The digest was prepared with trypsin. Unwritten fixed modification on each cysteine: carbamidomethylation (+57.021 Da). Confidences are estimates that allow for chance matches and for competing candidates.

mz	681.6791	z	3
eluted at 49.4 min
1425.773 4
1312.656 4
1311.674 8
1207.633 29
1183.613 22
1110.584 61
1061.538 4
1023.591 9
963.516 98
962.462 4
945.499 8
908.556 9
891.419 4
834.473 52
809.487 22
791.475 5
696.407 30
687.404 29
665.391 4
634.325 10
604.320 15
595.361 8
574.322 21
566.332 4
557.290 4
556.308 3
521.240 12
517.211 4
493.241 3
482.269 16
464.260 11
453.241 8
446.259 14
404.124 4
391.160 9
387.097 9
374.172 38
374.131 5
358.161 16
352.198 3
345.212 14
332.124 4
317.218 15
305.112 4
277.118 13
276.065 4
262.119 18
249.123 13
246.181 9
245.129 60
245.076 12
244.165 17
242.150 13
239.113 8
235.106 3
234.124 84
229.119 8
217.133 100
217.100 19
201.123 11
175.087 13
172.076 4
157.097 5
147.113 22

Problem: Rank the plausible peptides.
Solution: NFEDILQCDVITIHTPK (prob. 0.99)

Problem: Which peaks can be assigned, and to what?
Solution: 147.113 is y1, 234.124 is a2, 244.165 is y2, 262.119 is b2, 345.212 is y3, 352.198 is int TIH, 358.161 is int EDI, 374.131 is b3-NH3, 391.160 is b3, 404.124 is int QCD, 453.241 is int TIHT, 464.260 is y4-H2O, 482.269 is y4, 517.211 is int LQCD, 595.361 is y5, 696.407 is y6, 791.475 is y7-H2O, 809.487 is y7, 891.419 is b15-H2O^2+, 908.556 is y8, 1023.591 is y9, 1183.613 is y10, 1311.674 is y11, 1312.656 is y11 iso1